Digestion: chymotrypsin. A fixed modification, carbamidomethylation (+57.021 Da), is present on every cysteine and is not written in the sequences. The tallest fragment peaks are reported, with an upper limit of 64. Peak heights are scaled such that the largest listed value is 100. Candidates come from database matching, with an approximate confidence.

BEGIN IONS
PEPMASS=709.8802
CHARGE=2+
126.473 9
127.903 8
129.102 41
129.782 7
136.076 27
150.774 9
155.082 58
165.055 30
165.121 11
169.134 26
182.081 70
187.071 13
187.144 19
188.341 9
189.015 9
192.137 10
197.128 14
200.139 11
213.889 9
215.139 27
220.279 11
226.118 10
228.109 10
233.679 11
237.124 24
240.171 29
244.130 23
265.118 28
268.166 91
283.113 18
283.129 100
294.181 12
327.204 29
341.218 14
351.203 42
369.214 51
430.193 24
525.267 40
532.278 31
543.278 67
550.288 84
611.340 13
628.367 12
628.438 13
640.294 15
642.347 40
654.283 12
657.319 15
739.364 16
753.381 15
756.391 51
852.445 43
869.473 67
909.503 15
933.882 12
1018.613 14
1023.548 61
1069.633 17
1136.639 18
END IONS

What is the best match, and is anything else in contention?
DADKIVNLPGLTY
Chance of being right: 0.99

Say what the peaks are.
182.081	y1
283.129	y2
550.288	y5
187.071	b2
430.193	b4
543.278	b5
642.347	b6
756.391	b7
869.473	b8
1023.548	b10
1136.639	b11
265.118	y2-H2O
532.278	y5-H2O
525.267	b5-H2O
739.364	b7-NH3
852.445	b8-NH3
155.082	int. PG
187.144	int. LT-CO
197.128	int. LT-H2O
215.139	int. LT
244.130	int. DK
268.166	int. LPG
327.204	int. IVN
369.214	int. PGLT
136.076	Imm-Y

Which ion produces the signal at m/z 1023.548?
m/z 1023.548 is labelled b10, which refers to the first 10 residues (DADKIVNLPG), charge 1+.